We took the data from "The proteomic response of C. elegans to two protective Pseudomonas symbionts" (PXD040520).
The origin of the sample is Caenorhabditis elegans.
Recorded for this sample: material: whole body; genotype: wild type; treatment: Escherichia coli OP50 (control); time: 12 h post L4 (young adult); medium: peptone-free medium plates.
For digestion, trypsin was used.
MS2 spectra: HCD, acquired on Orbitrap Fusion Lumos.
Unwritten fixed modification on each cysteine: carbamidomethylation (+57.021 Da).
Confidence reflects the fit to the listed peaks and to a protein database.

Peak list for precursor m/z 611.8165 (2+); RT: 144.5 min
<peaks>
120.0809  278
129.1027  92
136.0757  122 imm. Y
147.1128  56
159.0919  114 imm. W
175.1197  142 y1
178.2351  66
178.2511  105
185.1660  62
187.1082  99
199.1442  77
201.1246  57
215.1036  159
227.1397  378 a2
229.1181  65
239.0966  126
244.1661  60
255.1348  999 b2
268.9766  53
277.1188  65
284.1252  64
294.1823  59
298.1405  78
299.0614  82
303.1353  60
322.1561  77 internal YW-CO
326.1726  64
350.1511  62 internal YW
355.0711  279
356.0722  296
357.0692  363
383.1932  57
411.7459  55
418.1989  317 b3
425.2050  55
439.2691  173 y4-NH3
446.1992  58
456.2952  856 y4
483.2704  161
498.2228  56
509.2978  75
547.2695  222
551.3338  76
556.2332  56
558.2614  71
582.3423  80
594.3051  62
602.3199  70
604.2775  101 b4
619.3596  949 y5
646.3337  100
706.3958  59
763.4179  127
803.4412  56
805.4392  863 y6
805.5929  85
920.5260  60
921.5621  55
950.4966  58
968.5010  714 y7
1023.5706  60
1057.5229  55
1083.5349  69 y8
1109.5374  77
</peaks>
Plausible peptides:
1) [+26.0157]-LDYWYPAIR, 0.85
PTMs: an acetaldehyde adduct on the N-terminus; Mass error: +0.2 ppm; Intensity explained: 56%; Cleavages seen: 6 of 8; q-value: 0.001; Species: Caenorhabditis elegans; Observed mass: 1221.618 Da; Residues the ladder does not order: P6-I8